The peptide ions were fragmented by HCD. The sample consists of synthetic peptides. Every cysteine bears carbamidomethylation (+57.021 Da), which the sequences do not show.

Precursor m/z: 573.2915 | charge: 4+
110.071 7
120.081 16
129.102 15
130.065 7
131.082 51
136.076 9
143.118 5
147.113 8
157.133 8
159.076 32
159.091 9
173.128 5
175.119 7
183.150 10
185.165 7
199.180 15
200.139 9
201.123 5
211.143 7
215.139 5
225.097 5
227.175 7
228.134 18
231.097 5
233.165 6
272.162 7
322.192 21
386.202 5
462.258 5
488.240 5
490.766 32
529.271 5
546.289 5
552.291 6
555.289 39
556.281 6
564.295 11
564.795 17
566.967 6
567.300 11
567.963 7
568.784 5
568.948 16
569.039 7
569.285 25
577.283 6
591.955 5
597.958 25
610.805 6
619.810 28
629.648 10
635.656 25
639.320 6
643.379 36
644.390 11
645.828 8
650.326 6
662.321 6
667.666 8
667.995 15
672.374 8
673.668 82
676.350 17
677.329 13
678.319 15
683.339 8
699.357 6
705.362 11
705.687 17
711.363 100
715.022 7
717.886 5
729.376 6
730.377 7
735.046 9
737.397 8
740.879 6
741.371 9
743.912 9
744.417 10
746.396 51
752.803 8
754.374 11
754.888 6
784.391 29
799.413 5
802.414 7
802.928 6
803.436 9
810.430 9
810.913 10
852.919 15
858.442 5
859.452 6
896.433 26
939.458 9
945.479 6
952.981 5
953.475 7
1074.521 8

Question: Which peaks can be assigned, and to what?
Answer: {"110.071": "immonium H", "120.081": "immonium F", "131.082": "a2", "159.076": "b2", "173.128": "int(LS-CO)", "175.119": "y1", "200.139": "int(LN-CO)", "201.123": "int(LS)", "225.097": "int(SH)", "228.134": "int(LN)", "272.162": "b3", "386.202": "b4", "462.258": "y8^2+", "490.766": "y9^2+", "546.289": "y10-H2O^2+", "555.289": "y10^2+", "568.784": "p-H2O^4+", "568.948": "y15^3+", "569.039": "p-NH3^4+", "569.285": "b6-NH3", "597.958": "y16^3+", "610.805": "y11-H2O^2+", "619.810": "y11^2+", "635.656": "y17^3+", "673.668": "y18^3+", "676.350": "y12^2+", "705.362": "b7-H2O", "711.363": "y19^3+", "735.046": "y20^3+", "740.879": "y13^2+", "784.391": "y14^2+", "852.919": "y15^2+", "896.433": "y16^2+", "939.458": "b9", "952.981": "y17^2+", "953.475": "y17^2+ 13C"}

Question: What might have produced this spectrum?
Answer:
- SALNLSHSELEEGGSFSTRIR - 99%